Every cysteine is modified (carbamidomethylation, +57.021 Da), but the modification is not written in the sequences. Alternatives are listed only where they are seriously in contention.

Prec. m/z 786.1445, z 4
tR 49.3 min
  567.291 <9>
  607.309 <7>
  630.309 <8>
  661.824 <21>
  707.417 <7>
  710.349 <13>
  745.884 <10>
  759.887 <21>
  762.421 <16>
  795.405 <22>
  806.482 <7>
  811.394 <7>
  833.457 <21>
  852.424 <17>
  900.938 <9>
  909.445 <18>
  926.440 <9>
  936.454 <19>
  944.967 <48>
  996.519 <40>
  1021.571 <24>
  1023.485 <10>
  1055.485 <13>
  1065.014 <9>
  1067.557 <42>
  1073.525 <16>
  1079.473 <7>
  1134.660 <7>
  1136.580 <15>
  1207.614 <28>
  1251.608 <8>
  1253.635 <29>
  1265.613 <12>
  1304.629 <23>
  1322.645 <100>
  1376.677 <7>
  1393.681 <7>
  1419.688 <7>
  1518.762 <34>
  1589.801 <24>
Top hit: GPIENLFDHIADPVANNAWAYATNFVPGK [confident]
Calculated mass: 3140.5356 Da | Precursor error: +4.2 ppm | Share of listed intensity explained: 82% | Order taken from the database: G1-H9, T23-K29
Interpreted peaks: 567.291 is int(PVANNA), 607.309 is b6-NH3, 661.824 is b12++, 710.349 is b13++, 759.887 is b14++, 762.421 is y7, 795.405 is b15++, 833.457 is y8, 852.424 is b16++, 900.938 is b17-NH3++, 909.445 is b17++, 936.454 is b18-NH3++, 944.967 is b18++, 996.519 is y9, 1023.485 is b9, 1065.014 is b20-NH3++, 1067.557 is y10, 1073.525 is b20++, 1136.580 is b10, 1207.614 is b11, 1253.635 is y11, 1304.629 is b12-H2O, 1322.645 is b12, 1419.688 is b13, 1518.762 is b14, 1589.801 is b15

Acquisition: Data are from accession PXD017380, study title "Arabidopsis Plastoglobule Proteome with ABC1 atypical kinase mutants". Organism: Arabidopsis thaliana. Sample details: strain: Col-0; time: 2.5 weeks growth; medium: soil, 16 hour photoperiod. The digesting enzyme was trypsin. Acquisition was done on Q Exactive.